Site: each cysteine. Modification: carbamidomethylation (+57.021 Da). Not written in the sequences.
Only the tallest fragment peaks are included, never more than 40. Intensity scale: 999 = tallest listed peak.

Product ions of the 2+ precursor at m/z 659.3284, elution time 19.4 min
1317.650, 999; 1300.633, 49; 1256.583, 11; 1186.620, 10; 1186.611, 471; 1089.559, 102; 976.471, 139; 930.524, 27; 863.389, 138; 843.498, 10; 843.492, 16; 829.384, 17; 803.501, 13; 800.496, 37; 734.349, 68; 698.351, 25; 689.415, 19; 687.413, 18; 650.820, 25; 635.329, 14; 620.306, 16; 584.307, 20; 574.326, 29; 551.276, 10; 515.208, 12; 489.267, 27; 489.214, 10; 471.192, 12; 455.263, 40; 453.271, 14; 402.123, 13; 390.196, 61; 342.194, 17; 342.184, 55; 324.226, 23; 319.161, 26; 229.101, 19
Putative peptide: MPILENMVAGDK, very high, 99%
Modified residues: none | Error: -3.5 ppm | Intensity explained: 87% | Bonds covered: 9 of 11 | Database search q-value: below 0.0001 | Protein match: LAO/AO transport system ATPase (Amuc_2020, B2UP59) | Species: Akkermansia muciniphila | Neutral mass: 1316.642 Da | Order taken from the database: G10-K12
Peaks accounted for:
1317.650, 999 <parent>; 1300.633, 49 <?>; 1256.583, 11 <?>; 1186.620, 10 <?>; 1186.611, 471 <y11>; 1089.559, 102 <y10>; 976.471, 139 <y9>; 930.524, 27 <?>; 863.389, 138 <y8>; 843.498, 10 <?>; 843.492, 16 <?>; 829.384, 17 <b7>; 803.501, 13 <?>; 800.496, 37 <?>; 734.349, 68 <y7>; 698.351, 25 <b6>; 689.415, 19 <?>; 687.413, 18 <?>; 650.820, 25 <parent-NH3 2+>; 635.329, 14 <?>; 620.306, 16 <y6>; 584.307, 20 <b5>; 574.326, 29 <?>; 551.276, 10 <?>; 515.208, 12 <?>; 489.267, 27 <y5>; 489.214, 10 <?>; 471.192, 12 <?>; 455.263, 40 <b4>; 453.271, 14 <int. PILE>; 402.123, 13 <?>; 390.196, 61 <y4>; 342.194, 17 <?>; 342.184, 55 <b3>; 324.226, 23 <int. PIL>; 319.161, 26 <y3>; 229.101, 19 <b2>
Further peaks fit a co-eluting peptide: DGNDILLNATLR, 2+, precursor 657.85. Ions: b4 402.123, b5 515.208, y5 574.326, y6 687.413, y7 800.496

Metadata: The sample is from Akkermansia muciniphila ATCC BAA-835. Digestion: trypsin. Mass spectrometer: timsTOF Pro.